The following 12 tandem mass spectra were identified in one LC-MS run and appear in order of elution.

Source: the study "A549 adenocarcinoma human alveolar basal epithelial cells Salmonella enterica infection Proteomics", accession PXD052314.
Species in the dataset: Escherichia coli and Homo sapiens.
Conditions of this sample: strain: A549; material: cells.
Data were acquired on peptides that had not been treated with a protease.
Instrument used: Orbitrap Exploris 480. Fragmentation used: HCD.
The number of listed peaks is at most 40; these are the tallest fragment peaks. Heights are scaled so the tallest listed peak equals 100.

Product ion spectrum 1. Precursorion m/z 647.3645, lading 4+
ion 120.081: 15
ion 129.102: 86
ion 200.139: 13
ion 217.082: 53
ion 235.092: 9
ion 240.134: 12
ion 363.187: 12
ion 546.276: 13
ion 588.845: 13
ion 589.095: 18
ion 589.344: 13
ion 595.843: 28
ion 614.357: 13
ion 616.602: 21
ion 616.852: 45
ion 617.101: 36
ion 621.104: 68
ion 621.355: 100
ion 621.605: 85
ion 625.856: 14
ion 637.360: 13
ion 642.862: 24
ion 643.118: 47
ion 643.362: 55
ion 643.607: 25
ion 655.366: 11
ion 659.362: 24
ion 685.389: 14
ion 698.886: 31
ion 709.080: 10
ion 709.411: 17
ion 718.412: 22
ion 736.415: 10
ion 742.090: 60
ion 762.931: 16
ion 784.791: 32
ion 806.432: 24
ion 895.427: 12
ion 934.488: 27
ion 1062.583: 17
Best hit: NRQFLFQKKHVGRSKAQVAKES [probable]
Elemental formula: C114H188N38O31
Precursor error: -0.5 ppm
Source protein: SUMO-activating enzyme subunit 2 (UBA2, Q9UBT2)
Neutral mass: 2585.429 Da
Residues the ladder does not order: N1-F4, H10-Q17, E21-S22
What each peak is:
ion 120.081: 15 immonium F
ion 129.102: 86 unknown
ion 200.139: 13 int(KA)
ion 217.082: 53 y2-18
ion 235.092: 9 y2
ion 240.134: 12 unknown
ion 363.187: 12 y3
ion 546.276: 13 b4
ion 588.845: 13 unknown
ion 589.095: 18 unknown
ion 589.344: 13 unknown
ion 595.843: 28 b9(2+)
ion 614.357: 13 unknown
ion 616.602: 21 unknown
ion 616.852: 45 unknown
ion 617.101: 36 unknown
ion 621.104: 68 unknown
ion 621.355: 100 y12-18(2+)
ion 621.605: 85 unknown
ion 625.856: 14 unknown
ion 637.360: 13 unknown
ion 642.862: 24 p-18(4+)
ion 643.118: 47 p-18(4+) M+1
ion 643.362: 55 y17(3+)
ion 643.607: 25 unknown
ion 655.366: 11 b10-18(2+)
ion 659.362: 24 b5
ion 685.389: 14 b17(3+)
ion 698.886: 31 y13(2+)
ion 709.080: 10 unknown
ion 709.411: 17 unknown
ion 718.412: 22 b18(3+)
ion 736.415: 10 unknown
ion 742.090: 60 b19(3+)
ion 762.931: 16 y14(2+)
ion 784.791: 32 b20(3+)
ion 806.432: 24 b6
ion 895.427: 12 unknown
ion 934.488: 27 b7
ion 1062.583: 17 b8

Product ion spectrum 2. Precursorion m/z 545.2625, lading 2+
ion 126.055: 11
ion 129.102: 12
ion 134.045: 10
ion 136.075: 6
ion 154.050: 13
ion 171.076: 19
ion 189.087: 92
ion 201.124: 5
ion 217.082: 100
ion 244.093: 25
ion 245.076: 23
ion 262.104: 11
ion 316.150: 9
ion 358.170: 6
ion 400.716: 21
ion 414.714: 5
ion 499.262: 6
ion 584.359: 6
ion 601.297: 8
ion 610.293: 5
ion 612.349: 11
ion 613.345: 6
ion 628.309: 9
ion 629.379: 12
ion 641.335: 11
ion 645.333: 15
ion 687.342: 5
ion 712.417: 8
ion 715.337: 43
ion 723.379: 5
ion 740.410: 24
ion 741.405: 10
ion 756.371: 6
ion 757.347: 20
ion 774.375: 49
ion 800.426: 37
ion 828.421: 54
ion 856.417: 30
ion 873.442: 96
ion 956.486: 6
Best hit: SEVERNLQD [confident]
Elemental formula: C43H72N14O19
Precursor error: +0.6 ppm
Source protein: T-complex protein 1 subunit gamma (CCT3, P49368)
Neutral mass: 1088.510 Da
Residues the ladder does not order: S1-E2
What each peak is:
ion 126.055: 11 unknown
ion 129.102: 12 unknown
ion 134.045: 10 y1
ion 136.075: 6 unknown
ion 154.050: 13 unknown
ion 171.076: 19 unknown
ion 189.087: 92 a2
ion 201.124: 5 unknown
ion 217.082: 100 b2
ion 244.093: 25 y2-18
ion 245.076: 23 y2-17
ion 262.104: 11 y2
ion 316.150: 9 b3
ion 358.170: 6 b6(2+)
ion 400.716: 21 unknown
ion 414.714: 5 b7(2+)
ion 499.262: 6 int(VERN)
ion 584.359: 6 unknown
ion 601.297: 8 b5
ion 610.293: 5 unknown
ion 612.349: 11 unknown
ion 613.345: 6 unknown
ion 628.309: 9 y5-17
ion 629.379: 12 unknown
ion 641.335: 11 unknown
ion 645.333: 15 y5
ion 687.342: 5 a6
ion 712.417: 8 unknown
ion 715.337: 43 b6
ion 723.379: 5 unknown
ion 740.410: 24 unknown
ion 741.405: 10 unknown
ion 756.371: 6 y6-18
ion 757.347: 20 y6-17
ion 774.375: 49 y6
ion 800.426: 37 a7
ion 828.421: 54 b7
ion 856.417: 30 y7-17
ion 873.442: 96 y7
ion 956.486: 6 b8

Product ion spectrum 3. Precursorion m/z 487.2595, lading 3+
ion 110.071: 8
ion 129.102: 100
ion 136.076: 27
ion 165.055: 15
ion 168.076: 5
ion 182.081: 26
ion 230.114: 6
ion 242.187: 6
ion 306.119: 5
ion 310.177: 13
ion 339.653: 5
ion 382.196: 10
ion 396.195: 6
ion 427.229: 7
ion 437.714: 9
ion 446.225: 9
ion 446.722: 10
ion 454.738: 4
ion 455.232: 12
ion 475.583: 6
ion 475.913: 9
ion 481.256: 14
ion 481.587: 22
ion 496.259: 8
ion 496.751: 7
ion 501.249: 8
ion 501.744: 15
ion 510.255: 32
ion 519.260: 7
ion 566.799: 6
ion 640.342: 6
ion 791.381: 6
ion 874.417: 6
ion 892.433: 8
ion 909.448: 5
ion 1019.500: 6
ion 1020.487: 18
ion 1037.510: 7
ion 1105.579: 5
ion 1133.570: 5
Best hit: QGHERSITQIKY [probable]
Elemental formula: C63H102N20O20
Precursor error: -0.9 ppm
Source protein: Eukaryotic translation initiation factor 3 subunit I (EIF3I, Q13347)
Neutral mass: 1458.757 Da
Residues the ladder does not order: Q1-T8
What each peak is:
ion 110.071: 8 immonium H
ion 129.102: 100 unknown
ion 136.076: 27 immonium Y
ion 165.055: 15 unknown
ion 168.076: 5 b2-18
ion 182.081: 26 y1
ion 230.114: 6 int(TQ)
ion 242.187: 6 int(IK)
ion 306.119: 5 b3-17
ion 310.177: 13 y2
ion 339.653: 5 b6-17(2+)
ion 382.196: 10 unknown
ion 396.195: 6 b7-17(2+)
ion 427.229: 7 unknown
ion 437.714: 9 unknown
ion 446.225: 9 b8-18(2+)
ion 446.722: 10 b8-17(2+)
ion 454.738: 4 unknown
ion 455.232: 12 b8(2+)
ion 475.583: 6 unknown
ion 475.913: 9 unknown
ion 481.256: 14 p-18(3+)
ion 481.587: 22 p-17(3+)
ion 496.259: 8 unknown
ion 496.751: 7 unknown
ion 501.249: 8 unknown
ion 501.744: 15 unknown
ion 510.255: 32 b9-18(2+)
ion 519.260: 7 b9(2+)
ion 566.799: 6 b10-18(2+)
ion 640.342: 6 unknown
ion 791.381: 6 b7-17
ion 874.417: 6 unknown
ion 892.433: 8 b8-17
ion 909.448: 5 b8
ion 1019.500: 6 b9-18
ion 1020.487: 18 b9-17
ion 1037.510: 7 b9
ion 1105.579: 5 unknown
ion 1133.570: 5 b10-17

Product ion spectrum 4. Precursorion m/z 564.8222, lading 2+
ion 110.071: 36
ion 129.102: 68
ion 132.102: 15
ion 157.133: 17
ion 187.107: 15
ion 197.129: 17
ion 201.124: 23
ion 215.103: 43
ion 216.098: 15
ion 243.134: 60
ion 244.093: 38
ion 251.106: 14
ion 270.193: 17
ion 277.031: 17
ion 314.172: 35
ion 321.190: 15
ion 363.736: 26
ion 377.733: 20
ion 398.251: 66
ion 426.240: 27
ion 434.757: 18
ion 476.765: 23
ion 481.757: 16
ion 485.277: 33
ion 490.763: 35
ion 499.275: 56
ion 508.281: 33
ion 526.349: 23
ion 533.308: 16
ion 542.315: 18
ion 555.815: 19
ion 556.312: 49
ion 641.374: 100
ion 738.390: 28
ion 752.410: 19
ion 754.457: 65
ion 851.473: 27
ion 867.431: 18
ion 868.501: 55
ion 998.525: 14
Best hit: RIQKDINEL [confident]
Elemental formula: C48H85N15O16
Precursor error: -0.0 ppm
Source protein: NEDD8-conjugating enzyme Ubc12 (UBE2M, P61081)
Neutral mass: 1127.630 Da
Residues the ladder does not order: R1-I2
What each peak is:
ion 110.071: 36 unknown
ion 129.102: 68 unknown
ion 132.102: 15 y1
ion 157.133: 17 unknown
ion 187.107: 15 unknown
ion 197.129: 17 unknown
ion 201.124: 23 unknown
ion 215.103: 43 unknown
ion 216.098: 15 int(NE-28)
ion 243.134: 60 y2-18
ion 244.093: 38 int(NE)
ion 251.106: 14 unknown
ion 270.193: 17 b2
ion 277.031: 17 unknown
ion 314.172: 35 unknown
ion 321.190: 15 b5(2+)
ion 363.736: 26 unknown
ion 377.733: 20 b6(2+)
ion 398.251: 66 b3
ion 426.240: 27 b7-17(2+)
ion 434.757: 18 b7(2+)
ion 476.765: 23 unknown
ion 481.757: 16 unknown
ion 485.277: 33 unknown
ion 490.763: 35 b8-17(2+)
ion 499.275: 56 b8(2+)
ion 508.281: 33 unknown
ion 526.349: 23 b4
ion 533.308: 16 unknown
ion 542.315: 18 unknown
ion 555.815: 19 p-18(2+)
ion 556.312: 49 p-17(2+)
ion 641.374: 100 b5
ion 738.390: 28 unknown
ion 752.410: 19 unknown
ion 754.457: 65 b6
ion 851.473: 27 b7-17
ion 867.431: 18 unknown
ion 868.501: 55 b7
ion 998.525: 14 unknown

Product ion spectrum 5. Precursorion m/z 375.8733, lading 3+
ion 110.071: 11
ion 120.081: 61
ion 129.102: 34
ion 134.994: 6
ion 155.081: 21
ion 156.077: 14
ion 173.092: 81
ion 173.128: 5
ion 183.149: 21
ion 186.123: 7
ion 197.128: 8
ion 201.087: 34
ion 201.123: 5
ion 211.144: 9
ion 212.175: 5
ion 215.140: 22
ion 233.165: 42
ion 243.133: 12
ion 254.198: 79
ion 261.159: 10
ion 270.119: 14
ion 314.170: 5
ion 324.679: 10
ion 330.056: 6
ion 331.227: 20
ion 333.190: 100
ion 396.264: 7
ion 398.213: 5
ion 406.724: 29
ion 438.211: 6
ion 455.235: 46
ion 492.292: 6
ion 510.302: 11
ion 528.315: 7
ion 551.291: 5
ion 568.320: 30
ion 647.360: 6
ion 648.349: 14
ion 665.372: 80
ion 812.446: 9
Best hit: AEIFPLGKNH [confident]
Elemental formula: C52H80N14O14
Precursor error: +0.2 ppm
Source protein: Fructose-2,6-bisphosphatase TIGAR (TIGAR, Q9NQ88)
Neutral mass: 1124.598 Da
Residues the ladder does not order: A1-E2
What each peak is:
ion 110.071: 11 immonium H
ion 120.081: 61 immonium F
ion 129.102: 34 unknown
ion 134.994: 6 unknown
ion 155.081: 21 unknown
ion 156.077: 14 y1
ion 173.092: 81 a2
ion 173.128: 5 unknown
ion 183.149: 21 int(PL-28)
ion 186.123: 7 int(GK)
ion 197.128: 8 unknown
ion 201.087: 34 b2
ion 201.123: 5 unknown
ion 211.144: 9 int(PL)
ion 212.175: 5 unknown
ion 215.140: 22 int(EI-28)
ion 233.165: 42 int(IF-28)
ion 243.133: 12 int(EI)
ion 254.198: 79 unknown
ion 261.159: 10 int(IF)
ion 270.119: 14 y2
ion 314.170: 5 b3
ion 324.679: 10 y6-17(2+)
ion 330.056: 6 unknown
ion 331.227: 20 unknown
ion 333.190: 100 y6(2+)
ion 396.264: 7 unknown
ion 398.213: 5 y3
ion 406.724: 29 y7(2+)
ion 438.211: 6 y4-17
ion 455.235: 46 y4
ion 492.292: 6 unknown
ion 510.302: 11 int(PLGKN)
ion 528.315: 7 unknown
ion 551.291: 5 y5-17
ion 568.320: 30 y5
ion 647.360: 6 unknown
ion 648.349: 14 y6-17
ion 665.372: 80 y6
ion 812.446: 9 y7

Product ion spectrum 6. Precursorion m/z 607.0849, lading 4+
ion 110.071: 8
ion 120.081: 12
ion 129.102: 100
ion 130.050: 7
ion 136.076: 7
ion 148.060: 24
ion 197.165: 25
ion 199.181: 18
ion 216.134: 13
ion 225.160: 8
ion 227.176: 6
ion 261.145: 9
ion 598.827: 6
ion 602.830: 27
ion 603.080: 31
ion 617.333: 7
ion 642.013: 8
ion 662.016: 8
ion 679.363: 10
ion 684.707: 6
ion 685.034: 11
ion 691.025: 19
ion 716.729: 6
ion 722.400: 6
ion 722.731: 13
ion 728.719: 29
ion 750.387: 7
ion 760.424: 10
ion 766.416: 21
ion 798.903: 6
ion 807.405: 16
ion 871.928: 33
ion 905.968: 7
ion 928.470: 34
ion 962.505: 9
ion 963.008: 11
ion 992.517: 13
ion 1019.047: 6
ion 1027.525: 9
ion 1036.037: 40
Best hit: KIISKIENHEGVRRFDEILE [confident]
Elemental formula: C107H177N31O33
Precursor error: -0.8 ppm
Source protein: Pyruvate kinase PKM (PKM, P14618)
Neutral mass: 2424.310 Da
Residues the ladder does not order: H9-E10, G11-E17
What each peak is:
ion 110.071: 8 immonium H
ion 120.081: 12 immonium F
ion 129.102: 100 unknown
ion 130.050: 7 y1-18
ion 136.076: 7 unknown
ion 148.060: 24 y1
ion 197.165: 25 unknown
ion 199.181: 18 int(II-28)
ion 216.134: 13 int(SK)
ion 225.160: 8 b2-17
ion 227.176: 6 int(II)
ion 261.145: 9 y2
ion 598.827: 6 unknown
ion 602.830: 27 p-17(4+)
ion 603.080: 31 p-17(4+) M+1
ion 617.333: 7 y10(2+)
ion 642.013: 8 unknown
ion 662.016: 8 y16(3+)
ion 679.363: 10 unknown
ion 684.707: 6 b17(3+)
ion 685.034: 11 unknown
ion 691.025: 19 y17(3+)
ion 716.729: 6 unknown
ion 722.400: 6 b18(3+)
ion 722.731: 13 b18(3+) M+1
ion 728.719: 29 y18(3+)
ion 750.387: 7 y12(2+)
ion 760.424: 10 unknown
ion 766.416: 21 y19(3+)
ion 798.903: 6 unknown
ion 807.405: 16 y13(2+)
ion 871.928: 33 y14(2+)
ion 905.968: 7 unknown
ion 928.470: 34 y15(2+)
ion 962.505: 9 unknown
ion 963.008: 11 unknown
ion 992.517: 13 y16(2+)
ion 1019.047: 6 unknown
ion 1027.525: 9 y17-17(2+)
ion 1036.037: 40 y17(2+)

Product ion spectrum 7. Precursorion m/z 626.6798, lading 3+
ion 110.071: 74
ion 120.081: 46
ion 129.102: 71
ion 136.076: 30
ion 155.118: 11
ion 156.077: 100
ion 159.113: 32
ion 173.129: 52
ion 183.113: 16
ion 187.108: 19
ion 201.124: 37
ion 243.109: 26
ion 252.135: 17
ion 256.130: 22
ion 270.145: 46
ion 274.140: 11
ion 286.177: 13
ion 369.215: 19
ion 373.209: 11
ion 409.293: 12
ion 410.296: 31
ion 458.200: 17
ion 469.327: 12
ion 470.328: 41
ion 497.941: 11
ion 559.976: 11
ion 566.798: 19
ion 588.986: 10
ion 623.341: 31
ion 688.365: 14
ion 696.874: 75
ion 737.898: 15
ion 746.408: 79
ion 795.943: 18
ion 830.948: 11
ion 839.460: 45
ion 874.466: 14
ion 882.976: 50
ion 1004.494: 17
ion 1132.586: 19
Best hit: LSSVVFIKNRLYTNSH [confident]
Elemental formula: C85H136N24O24
Precursor error: +0.9 ppm
Source protein: Eukaryotic translation elongation factor 1 epsilon-1 (EEF1E1, O43324)
Neutral mass: 1877.018 Da
Residues the ladder does not order: N9-Y12, T13-N14
What each peak is:
ion 110.071: 74 immonium H
ion 120.081: 46 immonium F
ion 129.102: 71 unknown
ion 136.076: 30 immonium Y
ion 155.118: 11 unknown
ion 156.077: 100 y1
ion 159.113: 32 int(SV-28)
ion 173.129: 52 a2
ion 183.113: 16 b2-18
ion 187.108: 19 int(SV)
ion 201.124: 37 b2
ion 243.109: 26 y2
ion 252.135: 17 unknown
ion 256.130: 22 int(SSV-18)
ion 270.145: 46 b3-18
ion 274.140: 11 int(SSV)
ion 286.177: 13 int(SVV)
ion 369.215: 19 b4-18
ion 373.209: 11 int(SSVV)
ion 409.293: 12 unknown
ion 410.296: 31 unknown
ion 458.200: 17 y4
ion 469.327: 12 unknown
ion 470.328: 41 unknown
ion 497.941: 11 unknown
ion 559.976: 11 y14(3+)
ion 566.798: 19 y9(2+)
ion 588.986: 10 y15(3+)
ion 623.341: 31 y10(2+)
ion 688.365: 14 y11-17(2+)
ion 696.874: 75 y11(2+)
ion 737.898: 15 y12-17(2+)
ion 746.408: 79 y12(2+)
ion 795.943: 18 y13(2+)
ion 830.948: 11 y14-17(2+)
ion 839.460: 45 y14(2+)
ion 874.466: 14 y15-17(2+)
ion 882.976: 50 y15(2+)
ion 1004.494: 17 y8
ion 1132.586: 19 y9

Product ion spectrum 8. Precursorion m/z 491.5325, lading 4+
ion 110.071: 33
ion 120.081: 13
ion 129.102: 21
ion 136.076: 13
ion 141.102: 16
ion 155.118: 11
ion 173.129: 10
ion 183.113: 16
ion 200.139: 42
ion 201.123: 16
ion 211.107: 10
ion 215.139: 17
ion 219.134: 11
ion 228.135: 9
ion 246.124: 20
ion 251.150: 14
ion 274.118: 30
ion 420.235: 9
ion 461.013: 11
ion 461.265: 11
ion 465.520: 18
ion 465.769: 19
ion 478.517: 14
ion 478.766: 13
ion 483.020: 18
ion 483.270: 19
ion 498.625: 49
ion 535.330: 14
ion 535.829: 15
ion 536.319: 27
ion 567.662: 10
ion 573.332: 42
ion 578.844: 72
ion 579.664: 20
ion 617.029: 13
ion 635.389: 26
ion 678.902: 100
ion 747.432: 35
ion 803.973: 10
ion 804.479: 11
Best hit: NLELHSLSTGRLPRVVTA [probable]
Elemental formula: C85H147N27O26
Precursor error: -0.1 ppm
Source protein: Proteasome subunit beta type-7 (PSMB7, Q99436)
Neutral mass: 1962.101 Da
Residues the ladder does not order: T9-A18
What each peak is:
ion 110.071: 33 immonium H
ion 120.081: 13 unknown
ion 129.102: 21 unknown
ion 136.076: 13 unknown
ion 141.102: 16 unknown
ion 155.118: 11 unknown
ion 173.129: 10 int(SL-28)
ion 183.113: 16 int(SL-18)
ion 200.139: 42 a2
ion 201.123: 16 int(SL)
ion 211.107: 10 b2-17
ion 215.139: 17 unknown
ion 219.134: 11 unknown
ion 228.135: 9 b2
ion 246.124: 20 unknown
ion 251.150: 14 int(LH)
ion 274.118: 30 unknown
ion 420.235: 9 unknown
ion 461.013: 11 unknown
ion 461.265: 11 unknown
ion 465.520: 18 unknown
ion 465.769: 19 unknown
ion 478.517: 14 unknown
ion 478.766: 13 unknown
ion 483.020: 18 unknown
ion 483.270: 19 unknown
ion 498.625: 49 y14(3+)
ion 535.330: 14 y10(2+)
ion 535.829: 15 y10(2+) M+1
ion 536.319: 27 y15(3+)
ion 567.662: 10 unknown
ion 573.332: 42 unknown
ion 578.844: 72 y11(2+)
ion 579.664: 20 unknown
ion 617.029: 13 y17(3+)
ion 635.389: 26 y12(2+)
ion 678.902: 100 y13(2+)
ion 747.432: 35 y14(2+)
ion 803.973: 10 y15(2+)
ion 804.479: 11 y15(2+) M+1

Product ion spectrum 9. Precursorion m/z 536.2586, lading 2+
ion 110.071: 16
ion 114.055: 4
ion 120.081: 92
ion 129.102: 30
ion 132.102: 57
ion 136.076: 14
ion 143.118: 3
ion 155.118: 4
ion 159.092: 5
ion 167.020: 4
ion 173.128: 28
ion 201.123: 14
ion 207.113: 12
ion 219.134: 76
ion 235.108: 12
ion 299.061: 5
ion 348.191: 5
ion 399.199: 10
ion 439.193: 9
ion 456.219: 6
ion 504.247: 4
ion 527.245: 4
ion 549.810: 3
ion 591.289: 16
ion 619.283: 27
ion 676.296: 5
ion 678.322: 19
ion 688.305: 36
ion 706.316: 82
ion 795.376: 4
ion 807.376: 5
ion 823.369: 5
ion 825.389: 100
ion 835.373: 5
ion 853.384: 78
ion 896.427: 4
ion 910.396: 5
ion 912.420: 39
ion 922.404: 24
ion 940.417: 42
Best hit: [Acetyl]-AERGYSFSL [confident]
Elemental formula: C48H70N12O16
Precursor error: -0.6 ppm
Source protein: Proteasome subunit alpha type-2 (PSMA2, P25787)
Neutral mass: 1070.503 Da
Residues the ladder does not order: E2-R3
What each peak is:
ion 110.071: 16 unknown
ion 114.055: 4 b1
ion 120.081: 92 immonium F
ion 129.102: 30 unknown
ion 132.102: 57 y1
ion 136.076: 14 immonium Y
ion 143.118: 3 unknown
ion 155.118: 4 unknown
ion 159.092: 5 unknown
ion 167.020: 4 unknown
ion 173.128: 28 unknown
ion 201.123: 14 y2-18
ion 207.113: 12 int(SF-28)
ion 219.134: 76 y2
ion 235.108: 12 int(SF)
ion 299.061: 5 unknown
ion 348.191: 5 y3-18
ion 399.199: 10 b3
ion 439.193: 9 b4-17
ion 456.219: 6 b4
ion 504.247: 4 unknown
ion 527.245: 4 unknown
ion 549.810: 3 unknown
ion 591.289: 16 a5
ion 619.283: 27 b5
ion 676.296: 5 unknown
ion 678.322: 19 a6
ion 688.305: 36 b6-18
ion 706.316: 82 b6
ion 795.376: 4 unknown
ion 807.376: 5 unknown
ion 823.369: 5 unknown
ion 825.389: 100 a7
ion 835.373: 5 b7-18
ion 853.384: 78 b7
ion 896.427: 4 unknown
ion 910.396: 5 unknown
ion 912.420: 39 a8
ion 922.404: 24 b8-18
ion 940.417: 42 b8

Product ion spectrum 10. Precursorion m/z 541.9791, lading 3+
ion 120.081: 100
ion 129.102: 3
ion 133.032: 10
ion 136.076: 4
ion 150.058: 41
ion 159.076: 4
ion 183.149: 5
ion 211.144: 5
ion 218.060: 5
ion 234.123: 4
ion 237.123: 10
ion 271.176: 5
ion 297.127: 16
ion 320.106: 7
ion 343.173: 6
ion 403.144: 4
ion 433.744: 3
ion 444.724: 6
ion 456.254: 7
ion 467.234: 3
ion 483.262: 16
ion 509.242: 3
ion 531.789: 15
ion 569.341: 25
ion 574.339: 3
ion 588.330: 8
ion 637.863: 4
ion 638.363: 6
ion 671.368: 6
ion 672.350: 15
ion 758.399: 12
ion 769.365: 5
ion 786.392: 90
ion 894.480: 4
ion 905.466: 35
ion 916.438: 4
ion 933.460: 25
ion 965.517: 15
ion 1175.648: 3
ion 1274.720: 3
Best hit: HRALESSIAPIVIFA [probable]
Elemental formula: C75H122N20O20
Precursor error: +0.6 ppm
Source protein: RuvB-like 1 (RUVBL1, Q9Y265)
Neutral mass: 1622.915 Da
Residues the ladder does not order: H1-I8, F14-A15
What each peak is:
ion 120.081: 100 immonium F
ion 129.102: 3 unknown
ion 133.032: 10 unknown
ion 136.076: 4 unknown
ion 150.058: 41 unknown
ion 159.076: 4 unknown
ion 183.149: 5 unknown
ion 211.144: 5 unknown
ion 218.060: 5 unknown
ion 234.123: 4 unknown
ion 237.123: 10 y2
ion 271.176: 5 unknown
ion 297.127: 16 unknown
ion 320.106: 7 unknown
ion 343.173: 6 unknown
ion 403.144: 4 unknown
ion 433.744: 3 unknown
ion 444.724: 6 unknown
ion 456.254: 7 unknown
ion 467.234: 3 unknown
ion 483.262: 16 b9(2+)
ion 509.242: 3 unknown
ion 531.789: 15 b10(2+)
ion 569.341: 25 unknown
ion 574.339: 3 unknown
ion 588.330: 8 b11(2+)
ion 637.863: 4 b12(2+)
ion 638.363: 6 b12(2+) M+1
ion 671.368: 6 unknown
ion 672.350: 15 unknown
ion 758.399: 12 unknown
ion 769.365: 5 unknown
ion 786.392: 90 unknown
ion 894.480: 4 b8
ion 905.466: 35 unknown
ion 916.438: 4 unknown
ion 933.460: 25 unknown
ion 965.517: 15 b9
ion 1175.648: 3 b11
ion 1274.720: 3 b12

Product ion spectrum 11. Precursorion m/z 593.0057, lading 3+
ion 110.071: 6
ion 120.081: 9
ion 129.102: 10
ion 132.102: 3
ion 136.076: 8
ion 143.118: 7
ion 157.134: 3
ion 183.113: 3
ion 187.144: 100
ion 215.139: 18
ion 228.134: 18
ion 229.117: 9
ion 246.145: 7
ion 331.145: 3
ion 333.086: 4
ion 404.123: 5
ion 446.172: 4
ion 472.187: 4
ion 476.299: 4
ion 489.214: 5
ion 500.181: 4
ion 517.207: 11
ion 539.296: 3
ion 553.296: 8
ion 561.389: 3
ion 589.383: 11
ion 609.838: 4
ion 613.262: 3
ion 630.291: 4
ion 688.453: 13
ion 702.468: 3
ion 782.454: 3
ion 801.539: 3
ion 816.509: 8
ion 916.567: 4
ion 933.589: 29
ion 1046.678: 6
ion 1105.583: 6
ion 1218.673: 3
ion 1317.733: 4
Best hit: TLADCNLLPKLHIVQV [probable]
Elemental formula: C80H137N21O22S
Precursor error: -0.8 ppm
Source protein: Chloride intracellular channel protein 1 (CLIC1, O00299)
Neutral mass: 1775.995 Da
Residues the ladder does not order: T1-L2, A3-L7, P9-V14, Q15-V16
What each peak is:
ion 110.071: 6 immonium H
ion 120.081: 9 unknown
ion 129.102: 10 unknown
ion 132.102: 3 unknown
ion 136.076: 8 unknown
ion 143.118: 7 unknown
ion 157.134: 3 unknown
ion 183.113: 3 unknown
ion 187.144: 100 a2
ion 215.139: 18 b2
ion 228.134: 18 y2-18
ion 229.117: 9 y2-17
ion 246.145: 7 y2
ion 331.145: 3 int(CNL)
ion 333.086: 4 int(DCN)
ion 404.123: 5 int(ADCN)
ion 446.172: 4 int(DCNL)
ion 472.187: 4 unknown
ion 476.299: 4 int(PKLH)
ion 489.214: 5 unknown
ion 500.181: 4 unknown
ion 517.207: 11 unknown
ion 539.296: 3 unknown
ion 553.296: 8 unknown
ion 561.389: 3 unknown
ion 589.383: 11 int(PKLHI)
ion 609.838: 4 unknown
ion 613.262: 3 unknown
ion 630.291: 4 unknown
ion 688.453: 13 int(PKLHIV)
ion 702.468: 3 unknown
ion 782.454: 3 unknown
ion 801.539: 3 unknown
ion 816.509: 8 unknown
ion 916.567: 4 y8-17
ion 933.589: 29 y8
ion 1046.678: 6 y9
ion 1105.583: 6 unknown
ion 1218.673: 3 unknown
ion 1317.733: 4 unknown

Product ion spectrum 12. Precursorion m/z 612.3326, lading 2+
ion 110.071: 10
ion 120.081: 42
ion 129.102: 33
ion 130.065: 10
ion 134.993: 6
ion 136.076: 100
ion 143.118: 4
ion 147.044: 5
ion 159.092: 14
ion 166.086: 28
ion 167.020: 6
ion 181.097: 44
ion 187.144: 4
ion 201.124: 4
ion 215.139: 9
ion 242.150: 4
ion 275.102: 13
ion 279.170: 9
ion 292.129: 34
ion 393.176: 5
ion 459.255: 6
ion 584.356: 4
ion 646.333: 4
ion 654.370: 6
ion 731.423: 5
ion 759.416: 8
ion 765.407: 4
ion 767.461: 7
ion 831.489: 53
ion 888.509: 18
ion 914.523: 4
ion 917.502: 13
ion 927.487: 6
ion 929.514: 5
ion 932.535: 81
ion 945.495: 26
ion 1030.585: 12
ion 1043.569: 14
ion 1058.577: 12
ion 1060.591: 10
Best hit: YQTPRLWLF [confident]
Elemental formula: C61H86N14O13
Precursor error: +0.6 ppm
Source protein: Ubiquitin-like-conjugating enzyme ATG3 (ATG3, Q9NT62)
Neutral mass: 1222.651 Da
Residues the ladder does not order: P4-R5
What each peak is:
ion 110.071: 10 unknown
ion 120.081: 42 immonium F
ion 129.102: 33 unknown
ion 130.065: 10 unknown
ion 134.993: 6 unknown
ion 136.076: 100 immonium Y
ion 143.118: 4 unknown
ion 147.044: 5 unknown
ion 159.092: 14 immonium W
ion 166.086: 28 y1
ion 167.020: 6 unknown
ion 181.097: 44 unknown
ion 187.144: 4 unknown
ion 201.124: 4 unknown
ion 215.139: 9 unknown
ion 242.150: 4 unknown
ion 275.102: 13 b2-17
ion 279.170: 9 y2
ion 292.129: 34 b2
ion 393.176: 5 b3
ion 459.255: 6 unknown
ion 584.356: 4 unknown
ion 646.333: 4 b5
ion 654.370: 6 unknown
ion 731.423: 5 a6
ion 759.416: 8 b6
ion 765.407: 4 unknown
ion 767.461: 7 unknown
ion 831.489: 53 y6
ion 888.509: 18 unknown
ion 914.523: 4 y7-18
ion 917.502: 13 a7
ion 927.487: 6 b7-18
ion 929.514: 5 unknown
ion 932.535: 81 y7
ion 945.495: 26 b7
ion 1030.585: 12 a8
ion 1043.569: 14 y8-17
ion 1058.577: 12 b8
ion 1060.591: 10 y8